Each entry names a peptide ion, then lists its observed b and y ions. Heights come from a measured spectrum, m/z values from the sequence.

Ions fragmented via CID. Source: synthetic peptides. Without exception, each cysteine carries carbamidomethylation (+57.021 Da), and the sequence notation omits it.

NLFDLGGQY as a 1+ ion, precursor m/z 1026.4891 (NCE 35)
(375.203 30) <b3>,
(424.183 10) <y4>,
(490.230 120) <b4>,
(537.267 150) <y5>,
(603.314 270) <b5>,
(652.294 180) <y6>,
(660.335 130) <b6>,
(717.357 200) <b7>,
(799.362 210) <y7>,
(845.415 1000) <b8>,
(912.446 50) <y8>

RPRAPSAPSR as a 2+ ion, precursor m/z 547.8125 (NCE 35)
(175.119 20) <y1>,
(254.161 80) <b2>,
(262.151 20) <y2>,
(359.204 20) <y3>,
(368.714 20) <b7²⁺>,
(410.262 30) <b3>,
(417.241 50) <b8²⁺>,
(421.236 40) <y8²⁺>,
(430.241 30) <y4>,
(460.757 140) <b9²⁺>,
(469.762 1000) <y9²⁺>,
(481.299 60) <b4>,
(578.352 30) <b5>,
(614.326 70) <y6>,
(685.363 140) <y7>,
(736.421 30) <b7>,
(841.464 70) <y8>,
(920.506 40) <b9>,
(938.517 120) <y9>

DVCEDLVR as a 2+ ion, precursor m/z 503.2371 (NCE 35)
(175.119 80) <y1>,
(215.103 150) <b2>,
(274.187 80) <y2>,
(375.133 130) <b3>,
(387.271 110) <y3>,
(396.189 1000) <y6²⁺>,
(445.724 40) <y7²⁺>,
(619.203 20) <b5>,
(631.341 280) <y5>,
(732.287 60) <b6>,
(791.372 750) <y6>,
(831.355 100) <b7>

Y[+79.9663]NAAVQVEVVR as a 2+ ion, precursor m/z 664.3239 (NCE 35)
(274.187 100) <y2>,
(301.187 10) <y5²⁺>,
(358.080 140) <b2>,
(373.256 160) <y3>,
(414.751 10) <y7²⁺>,
(429.117 380) <b3>,
(450.269 10) <y8²⁺>,
(485.788 40) <y9²⁺>,
(500.154 290) <b4>,
(502.298 330) <y4>,
(542.809 70) <y10²⁺>,
(599.223 580) <b5>,
(601.367 330) <y5>,
(727.281 160) <b6>,
(729.425 1000) <y6>,
(826.349 210) <b7>,
(828.494 590) <y7>,
(899.531 370) <y8>,
(955.392 110) <b8>,
(970.568 190) <y9>,
(1054.460 120) <b9>,
(1084.611 30) <y10>,
(1153.529 150) <b10>